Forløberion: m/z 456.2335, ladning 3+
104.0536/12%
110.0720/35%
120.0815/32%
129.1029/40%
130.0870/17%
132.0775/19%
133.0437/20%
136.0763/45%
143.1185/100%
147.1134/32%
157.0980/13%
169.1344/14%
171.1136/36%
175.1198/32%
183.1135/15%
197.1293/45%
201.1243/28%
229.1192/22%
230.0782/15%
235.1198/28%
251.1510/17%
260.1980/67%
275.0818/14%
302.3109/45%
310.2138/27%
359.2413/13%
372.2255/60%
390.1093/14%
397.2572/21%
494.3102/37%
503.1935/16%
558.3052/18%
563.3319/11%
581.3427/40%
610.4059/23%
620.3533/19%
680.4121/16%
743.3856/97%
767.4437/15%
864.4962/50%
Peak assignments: 147.1134 y1, 260.1980 y2, 397.2572 y3, 494.3102 y4, 581.3427 y5, 680.4121 y6, 767.4437 y7, 864.4962 y8, 229.1192 b2, 503.1935 b4, 129.1029 y1-18, 130.0870 y1-17, 563.3319 y5-18, 201.1243 a2, 390.1093 internal DNC[+57.0215], 110.0720 imm(H), 133.0437 imm(C(cam))
Sequence: LDNC[+57.0215]PSVSPHLK
Probability: 99%
Molecular formula: C58H95N17O19S | Theoretical neutral mass: 1365.6711 Da | Mass error: +5.5 ppm | Matched intensity: 40% | Bonds covered: 9 of 11 | Taxon: Bos taurus

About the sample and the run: This one is from Bos taurus. Conditions of this sample: material: in vitro matured oocytes (pool of 200). Digestion: trypsin. MS used: Q Exactive.